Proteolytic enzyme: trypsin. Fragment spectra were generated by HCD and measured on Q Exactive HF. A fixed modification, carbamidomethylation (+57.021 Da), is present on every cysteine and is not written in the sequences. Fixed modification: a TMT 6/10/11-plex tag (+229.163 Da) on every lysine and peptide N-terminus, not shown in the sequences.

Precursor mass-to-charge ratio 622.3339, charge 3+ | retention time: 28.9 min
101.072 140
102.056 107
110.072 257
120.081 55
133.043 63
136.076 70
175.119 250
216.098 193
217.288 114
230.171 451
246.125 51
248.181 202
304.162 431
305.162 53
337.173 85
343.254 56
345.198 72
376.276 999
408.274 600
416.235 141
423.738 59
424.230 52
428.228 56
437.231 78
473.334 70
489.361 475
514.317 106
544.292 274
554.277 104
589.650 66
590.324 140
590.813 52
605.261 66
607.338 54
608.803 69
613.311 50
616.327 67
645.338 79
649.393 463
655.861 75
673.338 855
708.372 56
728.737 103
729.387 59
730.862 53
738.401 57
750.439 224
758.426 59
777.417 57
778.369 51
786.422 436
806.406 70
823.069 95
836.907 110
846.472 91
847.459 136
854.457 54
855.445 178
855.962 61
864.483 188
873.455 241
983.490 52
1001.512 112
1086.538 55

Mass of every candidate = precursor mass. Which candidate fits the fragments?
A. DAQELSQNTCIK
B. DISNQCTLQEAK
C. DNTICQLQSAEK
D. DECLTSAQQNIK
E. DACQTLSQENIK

Option A, DAQELSQNTCIK.

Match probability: 99%
Peak annotations: 101.07 imm Q; 102.06 imm E; 133.04 imm C(cam); 216.10 int SQ; 230.17 cleaved tag; 345.20 b1; 376.28 y1; 416.24 b2; 423.74 y5-H2O(2+); 424.23 y5-NH3(2+); 489.36 y2; 544.29 b3; 616.33 precursor-H2O(3+); 645.34 a4; 649.39 y3; 673.34 b4; 750.44 y4; 758.43 a5; 786.42 b5; 846.47 y5-H2O; 847.46 y5-NH3; 855.45 b6-H2O; 864.48 y5; 873.46 b6; 1001.51 b7